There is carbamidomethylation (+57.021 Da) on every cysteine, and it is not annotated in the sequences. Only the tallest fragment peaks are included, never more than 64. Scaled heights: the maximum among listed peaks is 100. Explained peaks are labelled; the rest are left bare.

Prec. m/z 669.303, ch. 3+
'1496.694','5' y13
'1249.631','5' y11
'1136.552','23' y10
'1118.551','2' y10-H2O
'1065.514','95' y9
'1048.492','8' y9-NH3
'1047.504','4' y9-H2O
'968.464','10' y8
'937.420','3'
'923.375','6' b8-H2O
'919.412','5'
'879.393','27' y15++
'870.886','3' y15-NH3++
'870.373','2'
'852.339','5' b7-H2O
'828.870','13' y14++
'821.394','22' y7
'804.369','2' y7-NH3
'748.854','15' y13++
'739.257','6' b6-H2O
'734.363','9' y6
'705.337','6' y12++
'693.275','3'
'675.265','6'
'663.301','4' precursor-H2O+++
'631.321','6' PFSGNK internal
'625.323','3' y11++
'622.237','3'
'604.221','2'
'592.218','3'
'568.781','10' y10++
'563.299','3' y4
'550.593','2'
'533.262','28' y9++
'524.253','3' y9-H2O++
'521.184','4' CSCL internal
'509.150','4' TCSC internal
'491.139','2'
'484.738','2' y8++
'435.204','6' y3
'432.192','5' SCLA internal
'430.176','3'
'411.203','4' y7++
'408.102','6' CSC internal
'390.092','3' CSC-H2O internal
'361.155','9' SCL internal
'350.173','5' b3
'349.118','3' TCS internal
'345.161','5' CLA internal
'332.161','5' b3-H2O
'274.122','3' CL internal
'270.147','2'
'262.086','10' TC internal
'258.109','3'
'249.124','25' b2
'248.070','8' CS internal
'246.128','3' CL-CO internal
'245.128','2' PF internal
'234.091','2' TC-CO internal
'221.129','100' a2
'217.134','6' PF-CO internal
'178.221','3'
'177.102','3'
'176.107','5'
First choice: TFTCSCLAPFSGNKCQK
Reliability: 0.99
Modifications: only the fixed ones
Formula: C84H132N24O27S3
Theoretical neutral mass: 2004.8856 Da
Share of listed intensity explained: 91%
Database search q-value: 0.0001
Observed mass: 2004.887 Da
Order not fixed by the main ion series: T1-F2, G12-N13, C15-K17

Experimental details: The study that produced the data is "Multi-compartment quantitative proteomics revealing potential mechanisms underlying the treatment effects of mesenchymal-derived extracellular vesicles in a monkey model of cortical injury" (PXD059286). Sample organism: Macaca mulatta. Conditions of this sample: material: depleted plasma; health: cortical injury of primary motor cortex; time: 14 days after injury (before second infusion). enzyme=trypsin. Mass spectrometer Orbitrap Fusion Lumos, fragmentation HCD.